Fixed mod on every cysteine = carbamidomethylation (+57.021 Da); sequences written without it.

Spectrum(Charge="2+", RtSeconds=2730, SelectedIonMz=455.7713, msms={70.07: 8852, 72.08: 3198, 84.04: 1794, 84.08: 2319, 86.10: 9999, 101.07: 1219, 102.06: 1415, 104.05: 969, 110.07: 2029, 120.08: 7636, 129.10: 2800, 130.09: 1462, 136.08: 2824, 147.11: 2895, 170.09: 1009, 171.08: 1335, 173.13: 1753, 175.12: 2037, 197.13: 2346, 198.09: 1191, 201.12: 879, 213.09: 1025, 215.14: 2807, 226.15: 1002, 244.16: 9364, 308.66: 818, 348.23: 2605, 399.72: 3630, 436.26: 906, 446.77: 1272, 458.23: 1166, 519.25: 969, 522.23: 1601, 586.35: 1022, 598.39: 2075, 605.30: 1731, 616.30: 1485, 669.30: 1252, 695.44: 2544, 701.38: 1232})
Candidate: QSPPQLIK [90%]
Chemical formula: C41H71N11O12
Calculated monoisotopic mass: 909.5284 Da
Error: -0.4 ppm
Intensity explained: 43%
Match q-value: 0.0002
Protein: Semaphorin-4A (Sema4a, Q62178)
Position in protein: 558-565
Neutral mass: 909.528 Da
Fragment assignments: [(70.07, "immonium P"), (84.04, "immonium Q-NH3"), (84.08, "immonium K-NH3"), (86.10, "immonium L/I"), (101.07, "a1"), (129.10, "y1-H2O"), (130.09, "y1-NH3"), (147.11, "y1"), (198.09, "b2-H2O"), (348.23, "y6++"), (436.26, "int. PPQL"), (446.77, "p-H2O++"), (598.39, "y5"), (695.44, "y6")]

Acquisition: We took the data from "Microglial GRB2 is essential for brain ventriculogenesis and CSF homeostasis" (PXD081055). The sample originates from Mus musculus. Experimental condition: material: whole brain; genotype: wild type (Grb2 fl/fl control). Digestion enzyme: trypsin. MS/MS on Q Exactive Plus, fragmentation by HCD.